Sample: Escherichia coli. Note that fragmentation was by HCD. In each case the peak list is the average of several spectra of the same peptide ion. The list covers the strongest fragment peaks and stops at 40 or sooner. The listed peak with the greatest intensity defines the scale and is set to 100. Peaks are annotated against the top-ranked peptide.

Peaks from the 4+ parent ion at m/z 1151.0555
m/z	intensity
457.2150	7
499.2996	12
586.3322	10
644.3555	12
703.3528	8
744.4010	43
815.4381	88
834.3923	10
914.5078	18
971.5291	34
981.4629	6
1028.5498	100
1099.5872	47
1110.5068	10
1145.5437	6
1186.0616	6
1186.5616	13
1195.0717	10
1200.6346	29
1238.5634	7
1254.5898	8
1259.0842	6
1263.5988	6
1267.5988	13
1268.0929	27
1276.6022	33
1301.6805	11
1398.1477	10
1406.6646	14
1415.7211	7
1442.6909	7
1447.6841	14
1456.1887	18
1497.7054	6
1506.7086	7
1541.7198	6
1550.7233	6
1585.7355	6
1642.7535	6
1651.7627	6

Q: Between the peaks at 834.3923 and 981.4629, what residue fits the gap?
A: gap=147.0706; residue=phenylalanine (F); residue mass=147.0684

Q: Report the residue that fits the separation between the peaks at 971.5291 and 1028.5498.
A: The peaks are 57.0207 apart, matching glycine (G) with residue mass 57.0215.

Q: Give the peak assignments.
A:
mz,ion
499.2996,y(5)
586.3322,y(6) +S
744.4010,y(8) +TG
815.4381,y(9) +A
914.5078,y(10) +V
971.5291,y(11) +G
1028.5498,y(12) +G
1099.5872,y(13) +A
1200.6346,y(14) +T
1301.6805,y(15) +T
1415.7211,y(16) +N
457.2150,b(4)
703.3528,b(6) +FV
834.3923,b(7) +M
981.4629,b(8) +F
1110.5068,b(9) +E
1238.5634,b(11) +GA
1195.0717,b(22)²⁺
1276.6022,b(23)²⁺ +Y
1406.6646,b(25)²⁺ +PY
1456.1887,b(26)²⁺ +V
1506.7086,b(27)²⁺ +T
1186.5616,b(22)-NH3²⁺
1267.5988,b(23)-H2O²⁺
1268.0929,b(23)-NH3²⁺
1398.1477,b(25)-NH3²⁺
1447.6841,b(26)-NH3²⁺
1497.7054,b(27)-H2O²⁺
1541.7198,b(28)-NH3²⁺

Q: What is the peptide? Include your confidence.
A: QRGDFVMFEGAQGTLLDIDHGTYPYVTSSNTTAGGVATGSGLGPR
Assignment confidence: secure

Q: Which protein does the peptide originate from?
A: Adenylosuccinate synthetase (purA, P0A7D4), residues 214 to 258.